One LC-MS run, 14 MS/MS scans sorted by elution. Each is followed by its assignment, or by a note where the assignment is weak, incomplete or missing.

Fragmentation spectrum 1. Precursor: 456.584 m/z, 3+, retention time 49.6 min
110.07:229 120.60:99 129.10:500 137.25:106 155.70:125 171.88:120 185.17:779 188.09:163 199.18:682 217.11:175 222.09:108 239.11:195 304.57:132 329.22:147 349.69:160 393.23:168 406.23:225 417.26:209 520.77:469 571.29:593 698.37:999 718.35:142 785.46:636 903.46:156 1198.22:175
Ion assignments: {"y3 +NRK": 417.26, "y6 +GED": 718.35, "y7 +K[Carbamidomethyl]": 903.46, "y8^2 +H": 520.77, "y9^2 +T": 571.29, "y1-18": 129.10, "a2": 199.18, "immonium H": 110.07}
Match: IITHK[Carbamidomethyl]GEDNRK
ID confidence: 60%
Could also be: IITHKGE[Carbamidomethyl]DNRK (prob. 5%)
Too few site-determining ions to place the modification firmly.

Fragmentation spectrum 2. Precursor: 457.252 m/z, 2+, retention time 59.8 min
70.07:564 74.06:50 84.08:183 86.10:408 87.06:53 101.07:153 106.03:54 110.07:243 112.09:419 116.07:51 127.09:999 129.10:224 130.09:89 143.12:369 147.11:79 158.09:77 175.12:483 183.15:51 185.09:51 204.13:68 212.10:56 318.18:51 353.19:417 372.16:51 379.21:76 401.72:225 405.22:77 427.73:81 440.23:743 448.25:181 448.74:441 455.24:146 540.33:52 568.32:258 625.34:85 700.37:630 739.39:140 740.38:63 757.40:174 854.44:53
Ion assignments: {"y1 +R": 175.12, "y7": 700.37, "b4": 455.24, "b5 +I": 568.32, "b6 +G": 625.34, "b7 +N": 739.39, "y1-17": 158.09, "parent-18^2": 448.25, "parent-17^2": 448.74, "immonium P": 70.07, "immonium L/I": 86.10, "immonium N": 87.06, "immonium R-17": 112.09}
Match: [Carbamidomethyl]-RPGSIGNR
ID confidence: 55%

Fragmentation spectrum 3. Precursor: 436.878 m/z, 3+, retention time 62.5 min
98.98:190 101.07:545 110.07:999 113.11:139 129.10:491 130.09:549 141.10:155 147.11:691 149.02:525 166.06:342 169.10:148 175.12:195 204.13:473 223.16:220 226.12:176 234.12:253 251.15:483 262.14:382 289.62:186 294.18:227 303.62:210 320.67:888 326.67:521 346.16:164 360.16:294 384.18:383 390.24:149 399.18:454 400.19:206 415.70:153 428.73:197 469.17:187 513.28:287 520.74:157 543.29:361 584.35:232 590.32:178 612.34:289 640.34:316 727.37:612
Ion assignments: -
Match: none found

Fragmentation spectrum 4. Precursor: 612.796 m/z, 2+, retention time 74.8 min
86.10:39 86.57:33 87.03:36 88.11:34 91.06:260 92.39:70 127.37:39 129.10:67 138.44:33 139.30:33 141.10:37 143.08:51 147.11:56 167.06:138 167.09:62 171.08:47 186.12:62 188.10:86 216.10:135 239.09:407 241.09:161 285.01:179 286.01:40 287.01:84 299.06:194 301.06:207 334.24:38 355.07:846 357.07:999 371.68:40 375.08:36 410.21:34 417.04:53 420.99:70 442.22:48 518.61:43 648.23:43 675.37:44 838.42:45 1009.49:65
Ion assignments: {"y1 +K": 147.11, "y5": 675.37, "y6 +Y": 838.42, "y8 +GN": 1009.49, "b2 +NT": 216.10, "y1-18": 129.10, "b6-17": 648.23, "a2": 188.10}
Match: NTGNYDEVK[Carbamidomethyl]K
ID confidence: 15%
Could also be: NTGNYDE[Carbamidomethyl]VKK (prob. 15%); NTGNYD[Carbamidomethyl]EVKK (prob. 10%)
Too few site-determining ions to place the modification firmly.

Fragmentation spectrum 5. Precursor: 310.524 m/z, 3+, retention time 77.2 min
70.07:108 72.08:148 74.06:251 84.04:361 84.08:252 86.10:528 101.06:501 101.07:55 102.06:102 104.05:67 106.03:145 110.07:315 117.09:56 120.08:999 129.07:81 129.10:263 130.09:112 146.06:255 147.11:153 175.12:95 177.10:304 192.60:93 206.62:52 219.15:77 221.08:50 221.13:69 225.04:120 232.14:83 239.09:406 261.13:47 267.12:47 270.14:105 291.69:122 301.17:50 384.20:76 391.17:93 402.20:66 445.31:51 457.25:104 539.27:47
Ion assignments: -
Match: unidentified

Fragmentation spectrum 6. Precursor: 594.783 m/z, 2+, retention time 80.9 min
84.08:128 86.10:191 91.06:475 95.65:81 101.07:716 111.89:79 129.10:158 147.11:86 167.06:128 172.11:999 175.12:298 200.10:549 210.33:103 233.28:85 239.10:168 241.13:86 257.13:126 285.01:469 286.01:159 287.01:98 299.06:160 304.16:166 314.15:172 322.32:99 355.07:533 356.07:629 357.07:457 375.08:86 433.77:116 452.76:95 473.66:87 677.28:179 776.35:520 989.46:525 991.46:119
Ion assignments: {"y1 +R": 175.12, "y2 +E": 304.16, "y6": 677.28, "y7 +V": 776.35, "y10 +GGV": 989.46, "b2 +[Carbamidomethyl]-AA": 200.10, "b3 +G": 257.13, "b4 +G": 314.15, "a1": 101.07, "a2": 172.11}
Match: [Carbamidomethyl]-AAGGVVSGNDER
ID confidence: 65%

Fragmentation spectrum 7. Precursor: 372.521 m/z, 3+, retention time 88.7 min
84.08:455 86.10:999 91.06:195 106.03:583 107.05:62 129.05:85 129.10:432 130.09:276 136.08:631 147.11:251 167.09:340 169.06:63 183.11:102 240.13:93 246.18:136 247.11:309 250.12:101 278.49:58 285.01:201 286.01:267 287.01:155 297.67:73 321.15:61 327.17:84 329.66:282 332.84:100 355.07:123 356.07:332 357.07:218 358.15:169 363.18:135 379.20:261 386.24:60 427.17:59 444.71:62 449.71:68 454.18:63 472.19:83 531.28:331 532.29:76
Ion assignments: {"y1 +K": 147.11, "y3 +SE": 363.18, "y5 +PA": 531.28, "y7^2 +YH[Carbamidomethyl]": 444.71, "y1-18": 129.10, "y1-17": 130.09, "internal NYH[Carbamidomethyl]": 472.19, "immonium K-17": 84.08, "immonium L/I": 86.10, "immonium Y": 136.08}
Match: LNYH[Carbamidomethyl]PASEK
ID confidence: 50%
Could also be: [Carbamidomethyl]-LNYHPASEK (prob. 20%)
Too few site-determining ions to place the modification firmly.

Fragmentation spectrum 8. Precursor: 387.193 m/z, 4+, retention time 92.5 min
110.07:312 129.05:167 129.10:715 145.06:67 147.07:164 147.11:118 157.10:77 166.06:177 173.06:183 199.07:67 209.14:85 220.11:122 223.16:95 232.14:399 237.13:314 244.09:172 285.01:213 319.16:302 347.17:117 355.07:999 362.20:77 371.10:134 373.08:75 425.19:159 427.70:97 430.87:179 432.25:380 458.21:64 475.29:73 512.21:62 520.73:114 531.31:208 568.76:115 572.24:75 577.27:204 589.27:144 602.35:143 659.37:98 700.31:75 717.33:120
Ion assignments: {"y2 +GR": 232.14, "y3 +N[Deamidated]": 347.17, "y5 +NQ": 589.27, "y6 +Q": 717.33, "y7^2 +H": 427.70, "y9^2 +GE": 520.73, "y10^2 +I": 577.27, "y11^3 +H": 430.87, "b2 +GV": 157.10, "y5-17": 572.24, "y6-17": 700.31, "y9-17^2": 512.21, "y10-17^2": 568.76, "a2": 129.10, "immonium H": 110.07}
Match: GVVHIGEHQNQN[Deamidated]GR
ID confidence: 99%
Mods: deamidation on N12; Share of listed intensity explained: 38%; Taxon: Helicobacter pylori

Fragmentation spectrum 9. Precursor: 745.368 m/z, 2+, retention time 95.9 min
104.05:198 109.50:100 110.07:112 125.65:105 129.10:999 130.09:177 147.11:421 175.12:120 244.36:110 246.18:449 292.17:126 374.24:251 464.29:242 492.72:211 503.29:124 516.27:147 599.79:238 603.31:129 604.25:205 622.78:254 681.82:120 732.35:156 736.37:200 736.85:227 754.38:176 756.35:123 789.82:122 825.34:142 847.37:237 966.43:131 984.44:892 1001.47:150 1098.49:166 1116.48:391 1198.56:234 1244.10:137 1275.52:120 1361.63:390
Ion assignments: {"y1 +K": 147.11, "y2 +V": 246.18, "y3 +Q": 374.24, "y5 +NN[Deamidated]": 603.31, "y6 +E": 732.35, "y7 +D": 847.37, "y8 +H": 984.44, "y8^2": 492.72, "y10 +TI": 1198.56, "y10^2": 599.79, "y11 +Y": 1361.63, "b2 +KY": 292.17, "b8": 1001.47, "b9 +N[Deamidated]": 1116.48, "b10^2 +Q": 622.78, "y1-18": 129.10, "y1-17": 130.09, "y8-18": 966.43, "b9-18": 1098.49, "parent-18^2": 736.37, "parent-17^2": 736.85, "immonium H": 110.07}
Match: KYTIHDENN[Deamidated]QVK
ID confidence: 95%
Mods: deamidation on N9; Share of listed intensity explained: 74%; Taxon: Helicobacter pylori

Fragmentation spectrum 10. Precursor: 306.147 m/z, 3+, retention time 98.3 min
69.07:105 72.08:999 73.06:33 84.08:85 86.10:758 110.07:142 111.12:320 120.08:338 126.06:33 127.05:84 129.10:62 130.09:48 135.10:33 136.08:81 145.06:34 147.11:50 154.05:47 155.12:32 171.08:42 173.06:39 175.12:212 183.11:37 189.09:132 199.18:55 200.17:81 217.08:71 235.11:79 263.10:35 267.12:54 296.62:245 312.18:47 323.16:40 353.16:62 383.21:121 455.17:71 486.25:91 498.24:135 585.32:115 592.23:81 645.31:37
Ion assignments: {"y1 +R": 175.12, "y2 +H": 312.18, "y3 +A": 383.21, "y4 +N[Deamidated]": 498.24, "y5 +F": 645.31, "y5^2": 323.16, "a2": 129.10, "internal GD-28": 145.06, "internal GD": 173.06, "internal DF-28": 235.11, "internal DF": 263.10, "immonium V": 72.08, "immonium H": 110.07, "immonium F": 120.08}
Match: VGDFN[Deamidated]AHR
ID confidence: 90%
Mods: deamidation on N5; Share of listed intensity explained: 45%; Taxon: Helicobacter pylori

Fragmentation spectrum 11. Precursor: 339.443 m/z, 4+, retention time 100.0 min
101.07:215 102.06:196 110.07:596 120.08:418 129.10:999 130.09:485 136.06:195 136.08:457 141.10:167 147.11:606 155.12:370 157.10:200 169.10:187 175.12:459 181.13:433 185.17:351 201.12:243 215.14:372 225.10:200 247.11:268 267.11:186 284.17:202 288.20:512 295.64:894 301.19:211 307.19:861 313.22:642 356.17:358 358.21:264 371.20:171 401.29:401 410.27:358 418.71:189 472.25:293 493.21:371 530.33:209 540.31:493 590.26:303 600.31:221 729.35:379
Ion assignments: {"y1 +K": 147.11, "y3 +PG": 301.19, "y1-18": 129.10, "y1-17": 130.09, "immonium Q": 101.07, "immonium E": 102.06, "immonium H": 110.07, "immonium Y": 136.08}
Match: [Carbamidomethyl]-IVEYQHVKPGK
ID confidence: 30%
Could also be: IVEYQH[Carbamidomethyl]VKPGK (prob. 5%)
Too few site-determining ions to place the modification firmly.

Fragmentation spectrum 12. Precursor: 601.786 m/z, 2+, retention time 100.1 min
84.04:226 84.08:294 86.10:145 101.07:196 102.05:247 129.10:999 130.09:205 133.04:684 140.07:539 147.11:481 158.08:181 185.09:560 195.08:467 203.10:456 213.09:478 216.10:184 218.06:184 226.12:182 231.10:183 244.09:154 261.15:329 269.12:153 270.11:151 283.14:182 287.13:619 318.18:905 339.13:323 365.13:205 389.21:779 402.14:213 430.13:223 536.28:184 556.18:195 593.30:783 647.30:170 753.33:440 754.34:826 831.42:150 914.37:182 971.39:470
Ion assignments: {"y1 +K": 147.11, "y6": 647.30, "y8 +AL": 831.42, "b2 +NE": 244.09, "y1-18": 129.10, "y1-17": 130.09, "a2": 216.10, "immonium E-18": 84.04, "immonium K-17": 84.08, "immonium L/I": 86.10, "immonium Q": 101.07, "immonium E": 102.05}
Match: NEQALQDAN[Deamidated]AK
ID confidence: 40%
Could also be: NEQALQ[Deamidated]DANAK (prob. 35%)
Too few site-determining ions to place the modification firmly.

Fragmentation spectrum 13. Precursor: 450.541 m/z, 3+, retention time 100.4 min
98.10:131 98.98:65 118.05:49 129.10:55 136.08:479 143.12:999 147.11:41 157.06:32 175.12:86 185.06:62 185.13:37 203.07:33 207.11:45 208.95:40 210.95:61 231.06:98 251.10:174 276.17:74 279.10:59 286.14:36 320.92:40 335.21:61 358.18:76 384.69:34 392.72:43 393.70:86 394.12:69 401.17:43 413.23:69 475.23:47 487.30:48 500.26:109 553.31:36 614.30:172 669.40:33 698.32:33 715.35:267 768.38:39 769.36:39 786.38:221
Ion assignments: {"y1 +R": 175.12, "y2 +T": 276.17, "y3 +H": 413.23, "y3^2": 207.11, "y4 +S": 500.26, "y5 +N": 614.30, "y6 +T": 715.35, "y6^2": 358.18, "y7 +A": 786.38, "y7^2": 393.70, "y8^2 +Y": 475.23, "b2 +[Carbamidomethyl]-LD": 286.14, "b3 +D": 401.17, "y6-17": 698.32, "y7-18": 768.38, "y7-17": 769.36, "y7-18^2": 384.69, "a1": 143.12, "internal DD-28": 203.07, "internal DD": 231.06, "internal DY-28": 251.10, "internal DY": 279.10, "internal DDY": 394.12, "immonium Y": 136.08}
Match: [Carbamidomethyl]-LDDYATNSHTR
ID confidence: 70%

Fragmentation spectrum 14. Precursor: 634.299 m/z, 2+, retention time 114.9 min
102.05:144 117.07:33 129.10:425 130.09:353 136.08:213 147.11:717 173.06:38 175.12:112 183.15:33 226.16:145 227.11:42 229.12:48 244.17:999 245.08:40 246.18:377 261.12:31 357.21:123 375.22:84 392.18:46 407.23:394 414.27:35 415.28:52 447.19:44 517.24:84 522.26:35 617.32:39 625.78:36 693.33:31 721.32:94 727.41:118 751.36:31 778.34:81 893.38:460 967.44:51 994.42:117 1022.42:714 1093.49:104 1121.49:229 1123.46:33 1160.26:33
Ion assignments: {"y1 +K": 147.11, "y2 +V": 246.18, "y3 +E": 375.22, "y7": 751.36, "y9 +SE": 967.44, "b4": 517.24, "b6 +GF": 721.32, "b8 +GD": 893.38, "b8^2": 447.19, "b9 +E": 1022.42, "b10 +V": 1121.49, "y1-18": 129.10, "y1-17": 130.09, "y3-18": 357.21, "a1": 117.07, "a6": 693.33, "a9": 994.42, "a10": 1093.49, "parent-17^2": 625.78, "internal GD": 173.06, "internal EV": 229.12, "internal DE": 245.08, "immonium E": 102.05}
Match: [Carbamidomethyl]-SRSEGFGDEVK
ID confidence: 50%
Could also be: SRSE[Carbamidomethyl]GFGDEVK (prob. 10%)
Too few site-determining ions to place the modification firmly.

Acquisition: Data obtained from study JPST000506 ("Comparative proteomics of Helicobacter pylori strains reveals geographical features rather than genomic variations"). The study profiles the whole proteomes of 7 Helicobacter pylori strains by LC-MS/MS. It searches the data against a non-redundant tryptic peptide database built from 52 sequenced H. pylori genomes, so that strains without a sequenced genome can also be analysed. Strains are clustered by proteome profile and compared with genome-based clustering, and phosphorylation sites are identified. The sample: organism: Helicobacter pylori. Digestion protease: trypsin.